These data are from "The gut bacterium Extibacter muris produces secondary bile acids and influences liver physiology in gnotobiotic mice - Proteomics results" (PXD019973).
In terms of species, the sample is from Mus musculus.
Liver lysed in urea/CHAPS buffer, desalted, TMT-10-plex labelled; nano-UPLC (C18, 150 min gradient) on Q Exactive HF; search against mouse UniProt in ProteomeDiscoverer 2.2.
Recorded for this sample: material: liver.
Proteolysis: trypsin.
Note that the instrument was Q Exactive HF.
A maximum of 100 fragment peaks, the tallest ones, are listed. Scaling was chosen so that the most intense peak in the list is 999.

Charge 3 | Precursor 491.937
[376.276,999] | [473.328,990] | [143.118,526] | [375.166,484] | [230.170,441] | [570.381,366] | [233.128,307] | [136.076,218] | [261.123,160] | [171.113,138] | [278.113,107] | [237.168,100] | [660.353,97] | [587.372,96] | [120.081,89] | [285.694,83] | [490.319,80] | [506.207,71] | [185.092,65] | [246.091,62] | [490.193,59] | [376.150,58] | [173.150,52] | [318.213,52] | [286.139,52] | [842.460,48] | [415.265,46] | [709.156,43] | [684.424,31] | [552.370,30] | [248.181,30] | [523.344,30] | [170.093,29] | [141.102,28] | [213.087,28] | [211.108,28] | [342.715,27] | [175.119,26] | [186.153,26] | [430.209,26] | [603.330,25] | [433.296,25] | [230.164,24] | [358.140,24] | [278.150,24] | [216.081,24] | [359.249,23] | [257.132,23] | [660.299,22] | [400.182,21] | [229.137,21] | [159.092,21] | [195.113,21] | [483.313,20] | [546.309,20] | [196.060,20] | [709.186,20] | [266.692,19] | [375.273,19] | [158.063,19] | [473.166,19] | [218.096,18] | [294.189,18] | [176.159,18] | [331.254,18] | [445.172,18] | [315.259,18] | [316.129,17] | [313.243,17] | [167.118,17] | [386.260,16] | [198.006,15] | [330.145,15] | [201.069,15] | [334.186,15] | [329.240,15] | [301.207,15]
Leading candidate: GLDPYNMLPPK[+229.1629], confident
Modifications: a TMT 6/10/11-plex tag on K11 | Backbone bonds with an ion: 7 of 10 | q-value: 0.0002
Ion assignments: 136.076 Imm-Y, 143.118 a2, 167.118 int(PP-CO), 171.113 b2, 185.092 int(DP-CO), 195.113 int(PP), 213.087 int(DP), 218.096 int(NM-CO), 230.170 whole tag, 233.128 int(PY-CO), 237.168 y2++, 246.091 int(NM), 261.123 int(PY), 278.113 int(YN), 285.694 y3++, 286.139 b3, 359.249 y1-NH3, 375.166 int(PYN), 376.150 int(DPY), 376.276 y1, 473.328 y2, 490.193 int(DPYN), 506.207 int(PYNM), 546.309 y7++, 552.370 y3-H2O, 570.381 y3, 660.299 b6